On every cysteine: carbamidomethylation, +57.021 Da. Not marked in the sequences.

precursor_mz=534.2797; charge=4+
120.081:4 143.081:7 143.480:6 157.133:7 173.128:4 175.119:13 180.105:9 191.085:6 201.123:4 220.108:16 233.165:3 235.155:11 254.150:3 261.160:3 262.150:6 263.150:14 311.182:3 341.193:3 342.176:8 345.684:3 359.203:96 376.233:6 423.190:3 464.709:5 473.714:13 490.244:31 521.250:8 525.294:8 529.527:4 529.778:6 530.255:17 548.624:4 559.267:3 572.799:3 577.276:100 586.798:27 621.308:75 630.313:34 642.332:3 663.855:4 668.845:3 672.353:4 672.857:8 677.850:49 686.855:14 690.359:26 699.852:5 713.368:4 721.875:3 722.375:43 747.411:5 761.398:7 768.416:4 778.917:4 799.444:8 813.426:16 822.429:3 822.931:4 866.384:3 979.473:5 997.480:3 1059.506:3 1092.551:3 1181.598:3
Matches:
1) [Formyl]-VHINGCHTLLSLALSMPSR (confidence 15%)
2) VHINGCHTLLS[Formyl]LALSMPSR (confidence 10%)
3) VHINGCHT[Formyl]LLSLALSMPSR (confidence 10%)
4) another sequence or form (confidence 65%)
Observed mass: 2133.090 Da
Fragment matches (top candidate):
ion	m/z
y1	175.119
y2	262.150
y3	359.203
y3(2+)	180.105
y4	490.244
y5	577.276
y6	690.359
y6(2+)	345.684
y7	761.398
b15(2+)	822.931
y3-H2O	341.193
y3-NH3	342.176
y5-H2O	559.267
y6-H2O	672.353
p-H2O(4+)	529.778
internal-LS-CO	173.128
internal-LS	201.123

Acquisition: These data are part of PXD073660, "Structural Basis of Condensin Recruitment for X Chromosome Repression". Organism of origin: Caenorhabditis elegans. The sample: treatment: BS3 cross-linking; dose: 0.5 mM BS3; extract: in-gel trypsin digest of cross-linked bands. The proteins underwent trypsin digestion. Instrument for these spectra: Orbitrap Ascend.